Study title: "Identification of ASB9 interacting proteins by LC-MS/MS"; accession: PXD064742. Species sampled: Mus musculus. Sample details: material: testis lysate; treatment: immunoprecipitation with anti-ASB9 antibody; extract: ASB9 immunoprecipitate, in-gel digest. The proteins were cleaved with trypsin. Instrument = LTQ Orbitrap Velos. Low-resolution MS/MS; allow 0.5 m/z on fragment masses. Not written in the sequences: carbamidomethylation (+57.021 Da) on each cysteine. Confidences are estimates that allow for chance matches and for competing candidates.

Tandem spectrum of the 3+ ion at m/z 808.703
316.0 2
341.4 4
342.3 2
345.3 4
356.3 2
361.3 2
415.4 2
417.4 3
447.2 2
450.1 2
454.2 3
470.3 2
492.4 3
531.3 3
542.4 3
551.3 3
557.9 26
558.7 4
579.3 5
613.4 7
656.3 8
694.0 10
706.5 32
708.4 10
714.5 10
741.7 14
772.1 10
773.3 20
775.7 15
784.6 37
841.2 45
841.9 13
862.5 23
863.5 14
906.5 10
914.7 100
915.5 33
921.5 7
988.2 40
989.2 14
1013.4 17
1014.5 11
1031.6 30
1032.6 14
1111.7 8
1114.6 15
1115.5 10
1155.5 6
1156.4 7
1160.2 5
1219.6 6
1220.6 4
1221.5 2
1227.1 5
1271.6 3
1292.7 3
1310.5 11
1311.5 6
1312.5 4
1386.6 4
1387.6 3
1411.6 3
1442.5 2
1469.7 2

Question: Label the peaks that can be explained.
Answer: 613.4 (y5), 773.3 (y6 +C), 1114.6 (y9 +PED), 557.9 (y9^2+), 1411.6 (y12 +PAE), 706.5 (y12^2+), 784.6 (y13^2+ +R), 841.2 (y14^2+ +I), 914.7 (y15^2+ +F), 988.2 (y16^2+ +F), 1031.6 (y17^2+ +S), 1111.7 (y18^2+ +C), 741.7 (y18^3+), 450.1 (b4), 1013.4 (b8), 1310.5 (b11 +PAE), 906.5 (b15^2+), 579.3 (b5-H2O), 775.7 (y13-H2O^2+ or y13-NH3^2+), 1014.5 (b8 isotope), 1115.5 (y9 isotope), 1311.5 (b11 isotope)

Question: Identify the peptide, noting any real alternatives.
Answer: DSCSFFIRPAEPEDCPDILR
How sure: very strong

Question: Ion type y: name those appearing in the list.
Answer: y5, y6, y9, y12, y13, y14, y15, y16, y17 and y18.